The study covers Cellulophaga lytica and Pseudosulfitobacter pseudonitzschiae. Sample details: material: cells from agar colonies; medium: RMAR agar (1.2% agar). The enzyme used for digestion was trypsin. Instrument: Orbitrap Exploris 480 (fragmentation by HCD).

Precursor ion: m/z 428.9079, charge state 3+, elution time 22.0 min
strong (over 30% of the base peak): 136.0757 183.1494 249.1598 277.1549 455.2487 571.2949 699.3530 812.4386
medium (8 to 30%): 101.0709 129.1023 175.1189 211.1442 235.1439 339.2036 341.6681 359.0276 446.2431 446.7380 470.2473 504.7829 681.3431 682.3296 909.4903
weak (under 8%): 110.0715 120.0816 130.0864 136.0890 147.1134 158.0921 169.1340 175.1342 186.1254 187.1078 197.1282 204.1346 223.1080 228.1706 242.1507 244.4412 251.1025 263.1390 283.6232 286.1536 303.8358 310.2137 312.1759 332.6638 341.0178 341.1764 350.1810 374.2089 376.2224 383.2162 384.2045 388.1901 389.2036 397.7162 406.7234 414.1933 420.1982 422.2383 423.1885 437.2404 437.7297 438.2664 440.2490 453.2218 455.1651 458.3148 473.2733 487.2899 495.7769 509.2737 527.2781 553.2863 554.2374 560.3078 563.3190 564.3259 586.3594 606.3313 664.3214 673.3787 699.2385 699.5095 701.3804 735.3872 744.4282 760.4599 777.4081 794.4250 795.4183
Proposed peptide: LYVPLQTSAHR
Confidence: 0.99
Other contenders: none found
Formula: C58H93N17O16 | Calculated monoisotopic mass: 1283.6986 Da | Error: +2.5 ppm | Share of listed intensity explained: 87% | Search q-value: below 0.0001 | Source protein: Phosphoadenosine phosphosulfate reductase (Celly_1969, F0RD90) | Residues: 89-99 | Species: Cellulophaga lytica | Measured neutral mass: 1283.702 Da | Residues whose order the peaks leave open: L1-Y2
Ion assignments: 455.25 -> y8^2+, 249.16 -> a2, 699.35 -> y6, 571.29 -> y5, 136.08 -> imm. Y, 277.15 -> b2, 812.44 -> y7, 183.15 -> int(PL-CO), 504.78 -> y9^2+, 909.49 -> y8, 470.25 -> y4, 211.14 -> int(PL), 339.20 -> int(PLQ), 446.74 -> y8-NH3^2+, 682.33 -> y6-NH3, 446.24 -> y8-H2O^2+, 175.12 -> y1, 235.14 -> int(YV-CO), 101.07 -> imm. Q, 681.34 -> y6-H2O, 341.67 -> y6-NH3^2+, 341.18 -> y6-H2O^2+, 383.22 -> y3, 406.72 -> y7^2+, 197.13 -> int(VP), 312.18 -> y2, 376.22 -> b3, 169.13 -> int(VP-CO), 263.14 -> int(YV), 795.42 -> y7-NH3, 495.78 -> y9-H2O^2+, 350.18 -> y6^2+, 303.84 -> y8^3+, 586.36 -> b5, 473.27 -> b4, 553.29 -> y5-H2O, 397.72 -> y7-H2O^2+, 440.25 -> int(PLQT), 794.43 -> y7-H2O, 310.21 -> int(VPL), 110.07 -> imm. H, 242.15 -> int(LQ), 286.15 -> y5^2+, 158.09 -> y1-NH3, 453.22 -> y4-NH3